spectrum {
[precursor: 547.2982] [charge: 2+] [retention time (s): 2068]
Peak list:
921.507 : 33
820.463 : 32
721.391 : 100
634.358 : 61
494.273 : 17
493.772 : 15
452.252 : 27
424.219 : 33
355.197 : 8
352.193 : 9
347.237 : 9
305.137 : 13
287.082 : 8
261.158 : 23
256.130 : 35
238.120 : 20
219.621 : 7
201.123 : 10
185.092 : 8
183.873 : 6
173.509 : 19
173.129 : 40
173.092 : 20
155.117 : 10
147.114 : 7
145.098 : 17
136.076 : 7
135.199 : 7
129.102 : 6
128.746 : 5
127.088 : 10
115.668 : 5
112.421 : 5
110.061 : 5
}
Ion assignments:
* 147.11 = y1
* 261.16 = y3
* 424.22 = y4
* 634.36 = y6
* 721.39 = y7
* 820.46 = y8
* 921.51 = y9
* 173.09 = b2
* 129.10 = y1-H2O
* 352.19 = y7-H2O++
* 452.25 = y9-H2O++
* 256.13 = b3-H2O
* 355.20 = b4-H2O
* 145.10 = a2
* 173.13 = internal TV-CO
* 185.09 = internal SP
* 201.12 = internal TV
* 136.08 = immonium Y
Candidates, best first:
#1 ATTVSPLYGGK - confident
Modified residues: none | Mass error: +0.3 ppm | Share of listed intensity explained: 75% | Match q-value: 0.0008 | Neutral mass: 1092.582 Da | Order not fixed by the main ion series: A1-T2, P6-L7

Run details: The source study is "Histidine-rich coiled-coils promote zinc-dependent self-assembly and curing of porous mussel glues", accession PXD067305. The biological source of the sample is Mytilus edulis. Enzyme used for proteolysis: trypsin. Measurements were performed with Orbitrap Fusion as the instrument.